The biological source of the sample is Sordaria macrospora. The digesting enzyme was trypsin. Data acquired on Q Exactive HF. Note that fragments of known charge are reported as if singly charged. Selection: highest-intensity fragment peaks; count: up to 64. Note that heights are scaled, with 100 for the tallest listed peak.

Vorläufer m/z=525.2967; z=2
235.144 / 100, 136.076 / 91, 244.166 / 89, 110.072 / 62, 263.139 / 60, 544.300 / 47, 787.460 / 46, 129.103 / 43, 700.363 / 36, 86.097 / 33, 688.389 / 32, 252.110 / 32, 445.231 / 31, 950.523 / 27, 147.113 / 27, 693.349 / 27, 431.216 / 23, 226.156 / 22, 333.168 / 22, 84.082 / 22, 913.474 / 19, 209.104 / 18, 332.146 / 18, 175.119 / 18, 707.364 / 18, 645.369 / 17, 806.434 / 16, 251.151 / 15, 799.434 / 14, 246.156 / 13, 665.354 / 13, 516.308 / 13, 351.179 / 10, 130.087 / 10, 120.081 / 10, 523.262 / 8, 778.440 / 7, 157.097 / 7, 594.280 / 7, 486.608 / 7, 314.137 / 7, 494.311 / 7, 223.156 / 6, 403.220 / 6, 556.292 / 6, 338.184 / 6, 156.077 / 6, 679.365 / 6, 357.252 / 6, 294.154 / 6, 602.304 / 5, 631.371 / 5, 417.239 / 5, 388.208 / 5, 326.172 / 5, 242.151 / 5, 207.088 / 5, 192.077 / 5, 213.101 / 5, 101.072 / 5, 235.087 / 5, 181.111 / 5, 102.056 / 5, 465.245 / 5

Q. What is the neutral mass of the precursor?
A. By the relation M = (m/z − 1.00728) × 2, M is 1048.579 Da.

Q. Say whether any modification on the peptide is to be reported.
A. Modifications to report: none.

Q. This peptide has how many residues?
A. Residue count: 9.

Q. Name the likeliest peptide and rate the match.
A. VYVGHHIPK [confident, 99%]

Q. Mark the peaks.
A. y1 at 147.113 | y2 at 244.166 | y3 at 357.252 | y4 at 494.311 | y5 at 631.371 | y6 at 688.389 | y7 at 787.460 | y8 at 950.523 | b2 at 263.139 | b5 at 556.292 | b6 at 693.349 | b7 at 806.434 | y1-H2O at 129.103 | y1-NH3 at 130.087 | y2-H2O at 226.156 | a2 at 235.144 | a6 at 665.354 | a7 at 778.440 | internal-VG at 157.097 | internal-HI-CO at 223.156 | internal-HI at 251.151 | internal-GHH at 332.146 | internal-HHI at 388.208 | internal-VGHH at 431.216 | internal-GHHI at 445.231 | Imm-K-NH3 at 84.082 | Imm-L/I at 86.097 | Imm-H at 110.072 | Imm-Y at 136.076

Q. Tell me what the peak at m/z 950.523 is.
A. m/z 950.523 = y8; the last 8 residues (YVGHHIPK), charge 1+.